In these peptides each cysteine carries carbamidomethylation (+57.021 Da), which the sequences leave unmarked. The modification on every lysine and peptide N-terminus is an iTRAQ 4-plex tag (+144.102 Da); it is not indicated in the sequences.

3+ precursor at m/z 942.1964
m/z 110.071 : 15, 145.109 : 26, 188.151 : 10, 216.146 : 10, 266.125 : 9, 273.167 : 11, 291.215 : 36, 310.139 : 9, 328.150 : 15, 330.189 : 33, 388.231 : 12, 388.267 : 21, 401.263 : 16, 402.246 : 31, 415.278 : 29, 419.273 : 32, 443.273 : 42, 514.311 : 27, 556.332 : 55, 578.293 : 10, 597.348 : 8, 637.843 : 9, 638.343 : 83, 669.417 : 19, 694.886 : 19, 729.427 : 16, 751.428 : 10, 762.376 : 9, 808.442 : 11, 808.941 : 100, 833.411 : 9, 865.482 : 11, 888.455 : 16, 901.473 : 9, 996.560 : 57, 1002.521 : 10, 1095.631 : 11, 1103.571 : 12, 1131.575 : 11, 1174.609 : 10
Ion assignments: y1 (291.215) | y2 (419.273) | y3 (556.332) | y4 (669.417) | y7 (996.560) | y8 (1095.631) | b1 (216.146) | b2 (273.167) | b3 (330.189) | b4 (443.273) | b5 (514.311) | b9 (888.455) | b11++ (638.343) | b12++ (694.886) | b13++ (751.428) | b14++ (808.941) | b15++ (865.482) | y2-H2O (401.263) | y2-NH3 (402.246) | b6-H2O (597.348) | a1 (188.151) | a4 (415.278) | internal-HQ (266.125) | internal-PTE-H2O (310.139) | internal-PTE (328.150) | internal-DK (388.231) | internal-PTEIH (578.293) | imm(H) (110.071) | cleaved tag (145.109)
Proposed peptide: AGGLATTGDKDILDIVPTEIHQK [0.99]
Chemical formula: C116[13C]9H210N31[15N]3O39 | Monoisotopic mass: 2823.5707 Da | Error: -1.2 ppm | Explained intensity: 86% | Cleavages seen: 16 of 22 | Order taken from the database: T6-D9, K10-D11, P17-E19

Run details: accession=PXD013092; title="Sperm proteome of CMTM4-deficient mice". The sample originates from Mus musculus. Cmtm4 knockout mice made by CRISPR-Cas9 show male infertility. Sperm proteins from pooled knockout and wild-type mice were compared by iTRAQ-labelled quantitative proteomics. Experimental condition: material: sperm; itraq mix: Cmtm4 knockout and wild type. Enzyme: trypsin. The mass spectrometer was Q Exactive.